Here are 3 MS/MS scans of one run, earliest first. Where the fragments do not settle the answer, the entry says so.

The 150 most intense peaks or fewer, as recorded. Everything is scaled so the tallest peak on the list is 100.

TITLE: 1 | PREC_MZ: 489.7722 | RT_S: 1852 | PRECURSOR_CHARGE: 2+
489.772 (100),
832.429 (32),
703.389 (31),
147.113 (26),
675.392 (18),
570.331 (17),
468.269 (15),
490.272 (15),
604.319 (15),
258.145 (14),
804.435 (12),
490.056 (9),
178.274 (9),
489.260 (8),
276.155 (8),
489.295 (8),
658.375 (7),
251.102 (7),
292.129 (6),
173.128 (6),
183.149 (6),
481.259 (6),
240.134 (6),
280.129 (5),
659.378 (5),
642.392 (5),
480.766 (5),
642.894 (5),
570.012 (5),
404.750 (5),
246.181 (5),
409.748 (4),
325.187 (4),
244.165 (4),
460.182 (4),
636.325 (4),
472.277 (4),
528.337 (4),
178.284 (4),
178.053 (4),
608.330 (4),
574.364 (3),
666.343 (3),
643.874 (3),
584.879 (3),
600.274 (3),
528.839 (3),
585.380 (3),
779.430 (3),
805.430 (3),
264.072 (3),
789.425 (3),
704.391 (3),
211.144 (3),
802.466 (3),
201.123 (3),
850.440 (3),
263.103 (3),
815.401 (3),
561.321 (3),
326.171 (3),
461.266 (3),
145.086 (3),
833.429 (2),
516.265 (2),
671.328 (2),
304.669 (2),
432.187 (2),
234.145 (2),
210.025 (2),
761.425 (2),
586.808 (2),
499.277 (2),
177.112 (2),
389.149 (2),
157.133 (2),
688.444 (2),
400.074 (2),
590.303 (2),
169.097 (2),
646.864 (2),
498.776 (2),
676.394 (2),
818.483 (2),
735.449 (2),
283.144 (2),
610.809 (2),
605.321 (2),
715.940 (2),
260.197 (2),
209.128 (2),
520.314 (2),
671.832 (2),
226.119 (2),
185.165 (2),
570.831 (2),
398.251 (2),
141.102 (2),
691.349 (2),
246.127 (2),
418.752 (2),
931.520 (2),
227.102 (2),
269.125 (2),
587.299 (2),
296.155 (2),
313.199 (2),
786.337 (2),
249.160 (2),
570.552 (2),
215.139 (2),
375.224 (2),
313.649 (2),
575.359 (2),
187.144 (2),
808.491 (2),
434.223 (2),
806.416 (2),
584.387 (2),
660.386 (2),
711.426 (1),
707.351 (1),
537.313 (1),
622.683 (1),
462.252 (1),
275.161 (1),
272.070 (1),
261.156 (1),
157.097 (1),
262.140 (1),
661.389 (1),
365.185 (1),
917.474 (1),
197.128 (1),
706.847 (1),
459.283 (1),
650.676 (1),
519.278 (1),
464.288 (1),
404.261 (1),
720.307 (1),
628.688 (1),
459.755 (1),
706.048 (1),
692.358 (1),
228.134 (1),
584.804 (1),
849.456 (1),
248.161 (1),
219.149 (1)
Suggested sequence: (carb)-LRFSGVEK, moderate, 80%
Ions assigned:
489.772 precursor²⁺
832.429 b7
703.389 b6
147.113 y1
675.392 a6
490.272 precursor²⁺ 13C
604.319 b5
258.145 y2-H2O
804.435 y7-H2O
276.155 y2
292.129 internal FSG
481.259 precursor-NH3²⁺
480.766 precursor-H2O²⁺
666.343 y6
704.391 b6 13C
815.401 b7-NH3
833.429 b7 13C
676.394 a6 13C
605.321 b5 13C
587.299 b5-NH3
313.199 b2
375.224 y3
157.097 b1
519.278 y5

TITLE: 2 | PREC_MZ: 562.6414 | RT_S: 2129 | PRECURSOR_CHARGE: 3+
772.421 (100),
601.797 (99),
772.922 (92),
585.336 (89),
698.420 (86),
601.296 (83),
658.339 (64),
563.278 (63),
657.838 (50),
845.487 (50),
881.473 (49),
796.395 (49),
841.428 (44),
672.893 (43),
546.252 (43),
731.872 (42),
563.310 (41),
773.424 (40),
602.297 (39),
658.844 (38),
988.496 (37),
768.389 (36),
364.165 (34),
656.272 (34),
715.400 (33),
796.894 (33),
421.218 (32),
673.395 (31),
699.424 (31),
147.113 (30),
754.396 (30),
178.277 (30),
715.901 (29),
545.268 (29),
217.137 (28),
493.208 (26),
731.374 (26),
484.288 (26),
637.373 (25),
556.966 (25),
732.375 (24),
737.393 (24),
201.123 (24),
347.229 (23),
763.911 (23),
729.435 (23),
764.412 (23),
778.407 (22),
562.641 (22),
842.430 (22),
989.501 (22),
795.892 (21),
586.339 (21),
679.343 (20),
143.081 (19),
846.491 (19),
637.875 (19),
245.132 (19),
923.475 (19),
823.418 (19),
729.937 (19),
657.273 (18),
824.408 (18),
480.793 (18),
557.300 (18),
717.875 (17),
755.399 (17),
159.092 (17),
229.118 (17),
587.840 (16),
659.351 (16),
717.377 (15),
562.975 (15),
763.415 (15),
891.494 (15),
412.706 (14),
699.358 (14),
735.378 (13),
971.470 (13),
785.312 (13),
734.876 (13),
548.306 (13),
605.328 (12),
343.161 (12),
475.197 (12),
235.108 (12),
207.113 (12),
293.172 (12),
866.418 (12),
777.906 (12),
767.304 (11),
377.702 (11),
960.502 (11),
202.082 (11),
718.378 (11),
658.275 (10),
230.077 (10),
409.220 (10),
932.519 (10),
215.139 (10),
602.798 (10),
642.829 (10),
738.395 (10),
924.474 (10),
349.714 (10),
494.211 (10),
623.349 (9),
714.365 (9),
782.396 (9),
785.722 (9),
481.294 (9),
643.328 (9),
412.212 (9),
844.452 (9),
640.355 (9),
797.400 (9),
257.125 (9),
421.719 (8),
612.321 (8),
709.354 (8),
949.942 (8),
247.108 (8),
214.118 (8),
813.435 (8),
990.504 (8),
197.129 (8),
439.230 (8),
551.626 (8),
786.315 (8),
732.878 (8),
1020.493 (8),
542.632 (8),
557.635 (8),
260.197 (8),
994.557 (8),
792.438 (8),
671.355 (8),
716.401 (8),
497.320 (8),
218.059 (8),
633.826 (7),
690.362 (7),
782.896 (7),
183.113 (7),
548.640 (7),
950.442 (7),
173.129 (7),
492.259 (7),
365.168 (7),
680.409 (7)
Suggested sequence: (carb)-VNLRNNSFITHSLK, high, 85%
Chemical formula: C73H120N24O22
Error: +0.9 ppm
Intensity explained: 39%
Source protein: Centrosomal protein of 192 kDa (CEP192, Q8TEP8)
Protein's organism: Homo sapiens
Ions assigned:
772.421 y13²⁺
772.922 y13²⁺ 13C
585.336 y5
698.420 y6
845.487 y7
841.428 b7
773.424 y13²⁺ 13C2
988.496 b8
715.400 y12²⁺
421.218 b7²⁺
699.424 y6 13C
147.113 y1
754.396 b6
715.901 y12²⁺ 13C
484.288 y4
556.966 precursor-NH3³⁺
347.229 y3
763.911 y13-NH3²⁺
764.412 y13-NH3²⁺ 13C
562.641 precursor³⁺
842.430 b7 13C
989.501 b8 13C
586.339 y5 13C
143.081 b1
846.491 y7 13C
823.418 b7-H2O
824.408 b7-NH3
557.300 precursor-NH3³⁺ 13C
755.399 b6 13C
562.975 precursor³⁺ 13C
763.415 y13-H2O²⁺
412.706 b7-NH3²⁺
971.470 b8-NH3
293.172 y5²⁺
377.702 b6²⁺
960.502 a8
932.519 y8
349.714 y6²⁺
412.212 b7-H2O²⁺
640.355 b5
257.125 b2
421.719 b7²⁺ 13C
813.435 a7
990.504 b8 13C2
439.230 internal ITHS
557.635 precursor-NH3³⁺ 13C2
260.197 y2
716.401 y12²⁺ 13C2
680.409 y6-H2O

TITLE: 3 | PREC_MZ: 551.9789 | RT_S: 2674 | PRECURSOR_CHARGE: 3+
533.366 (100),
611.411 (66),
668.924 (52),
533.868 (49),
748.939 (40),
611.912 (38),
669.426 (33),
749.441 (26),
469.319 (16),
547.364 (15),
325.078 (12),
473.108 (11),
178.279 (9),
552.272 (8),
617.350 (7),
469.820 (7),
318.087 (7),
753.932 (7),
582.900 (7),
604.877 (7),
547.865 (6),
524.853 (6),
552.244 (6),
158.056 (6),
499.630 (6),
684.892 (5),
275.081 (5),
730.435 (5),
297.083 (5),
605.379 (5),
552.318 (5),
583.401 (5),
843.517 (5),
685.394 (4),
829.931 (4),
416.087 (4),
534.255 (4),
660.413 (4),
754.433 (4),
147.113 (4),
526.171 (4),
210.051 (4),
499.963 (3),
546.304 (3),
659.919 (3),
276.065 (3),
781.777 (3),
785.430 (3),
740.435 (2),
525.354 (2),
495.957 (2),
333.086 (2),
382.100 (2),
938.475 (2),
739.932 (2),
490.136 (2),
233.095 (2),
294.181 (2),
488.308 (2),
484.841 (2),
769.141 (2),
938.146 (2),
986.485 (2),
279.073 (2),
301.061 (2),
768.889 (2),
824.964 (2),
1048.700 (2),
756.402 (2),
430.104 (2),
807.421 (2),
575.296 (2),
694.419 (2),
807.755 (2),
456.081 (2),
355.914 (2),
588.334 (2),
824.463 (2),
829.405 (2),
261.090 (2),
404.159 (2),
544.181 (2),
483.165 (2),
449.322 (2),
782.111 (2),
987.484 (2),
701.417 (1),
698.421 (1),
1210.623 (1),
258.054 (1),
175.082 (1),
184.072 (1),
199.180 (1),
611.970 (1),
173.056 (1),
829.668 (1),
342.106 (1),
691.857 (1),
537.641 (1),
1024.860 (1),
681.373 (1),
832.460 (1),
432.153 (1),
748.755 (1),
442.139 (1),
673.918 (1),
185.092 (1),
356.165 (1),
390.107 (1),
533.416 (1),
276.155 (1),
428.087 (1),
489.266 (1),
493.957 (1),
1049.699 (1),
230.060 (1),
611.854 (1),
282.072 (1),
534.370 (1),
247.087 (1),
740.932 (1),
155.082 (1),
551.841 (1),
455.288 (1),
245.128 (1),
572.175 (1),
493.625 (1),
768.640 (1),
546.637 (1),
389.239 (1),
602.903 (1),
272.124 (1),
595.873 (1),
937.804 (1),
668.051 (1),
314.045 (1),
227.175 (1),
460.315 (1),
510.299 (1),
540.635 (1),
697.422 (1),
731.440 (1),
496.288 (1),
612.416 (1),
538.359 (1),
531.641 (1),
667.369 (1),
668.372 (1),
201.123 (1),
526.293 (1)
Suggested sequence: (carb)-NC(cam)DGVPALVRLLRK, moderate, 65%
Ions assigned:
533.366 y9²⁺
611.411 y11²⁺
668.924 y12²⁺
533.868 y9²⁺ 13C
748.939 y13²⁺
611.912 y11²⁺ 13C
669.426 y12²⁺ 13C
749.441 y13²⁺ 13C
473.108 b4-NH3
318.087 b2
582.900 y10²⁺
524.853 y9-NH3²⁺
158.056 b1
499.630 y13³⁺
583.401 y10²⁺ 13C
416.087 b3-NH3
660.413 y12-NH3²⁺
147.113 y1
499.963 y13³⁺ 13C
546.304 precursor-NH3³⁺
659.919 y12-H2O²⁺
276.065 internal C(cam)D
740.435 y13-H2O²⁺ 13C
525.354 y9-NH3²⁺ 13C
333.086 internal C(cam)DG
739.932 y13-H2O²⁺
490.136 b4
484.841 y8²⁺
301.061 b2-NH3
1048.700 y9-NH3
449.322 y7²⁺
199.180 internal LL-CO
173.056 internal DG
432.153 internal C(cam)DGV
1049.699 y9-NH3 13C
534.370 y9²⁺ 13C2
740.932 y13-H2O²⁺ 13C2
572.175 b5-NH3
546.637 precursor-NH3³⁺ 13C
602.903 y11-NH3²⁺
272.124 internal DGV
227.175 internal LL
612.416 y11²⁺ 13C2

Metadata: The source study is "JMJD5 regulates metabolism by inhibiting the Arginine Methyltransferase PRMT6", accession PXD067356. Organisms in this study: Homo sapiens and Mus musculus. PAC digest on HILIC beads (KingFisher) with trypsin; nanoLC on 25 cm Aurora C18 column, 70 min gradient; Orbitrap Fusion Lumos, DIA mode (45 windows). The sample: genotype: JMJD5 wild type. Protein cleavage by trypsin. Fragmentation was carried out by HCD, with Orbitrap Fusion Lumos as the instrument.